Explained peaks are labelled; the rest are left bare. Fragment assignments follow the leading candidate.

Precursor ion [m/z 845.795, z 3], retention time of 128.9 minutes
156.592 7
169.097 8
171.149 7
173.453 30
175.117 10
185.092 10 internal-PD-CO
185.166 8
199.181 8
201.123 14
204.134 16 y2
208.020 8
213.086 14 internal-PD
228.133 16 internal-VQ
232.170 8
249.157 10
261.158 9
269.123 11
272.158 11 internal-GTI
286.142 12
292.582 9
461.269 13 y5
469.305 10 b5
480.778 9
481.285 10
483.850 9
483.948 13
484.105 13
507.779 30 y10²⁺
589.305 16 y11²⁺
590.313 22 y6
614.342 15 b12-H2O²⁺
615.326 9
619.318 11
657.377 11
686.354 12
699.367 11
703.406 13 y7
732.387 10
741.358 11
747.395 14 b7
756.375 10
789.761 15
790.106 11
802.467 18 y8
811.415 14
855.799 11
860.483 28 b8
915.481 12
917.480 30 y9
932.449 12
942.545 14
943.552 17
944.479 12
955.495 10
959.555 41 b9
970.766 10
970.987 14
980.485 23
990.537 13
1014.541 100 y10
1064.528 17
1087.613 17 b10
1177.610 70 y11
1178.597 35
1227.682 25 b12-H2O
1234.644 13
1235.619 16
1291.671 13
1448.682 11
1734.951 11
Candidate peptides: {"KIGAVDYLVQGTIYPDVIESGLGK": 0.99}
Modified residues: none
Elemental formula: C116H187N27O36
Theoretical neutral mass: 2534.3632 Da
Matched intensity: 47%
Bond coverage: 13 of 23
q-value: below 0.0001
Neutral mass: 2534.363 Da
Order not shown by the fragments: K1-V5, D6-Y7, G11-I13, S20-L22, G23-K24

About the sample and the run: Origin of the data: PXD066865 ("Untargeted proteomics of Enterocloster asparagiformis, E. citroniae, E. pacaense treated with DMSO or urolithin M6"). Experimental condition: material: cell lysate; treatment: vehicle (DMSO); time: 4 h. Peptides were produced with trypsin as the protease. Analysis was carried out on Orbitrap Fusion.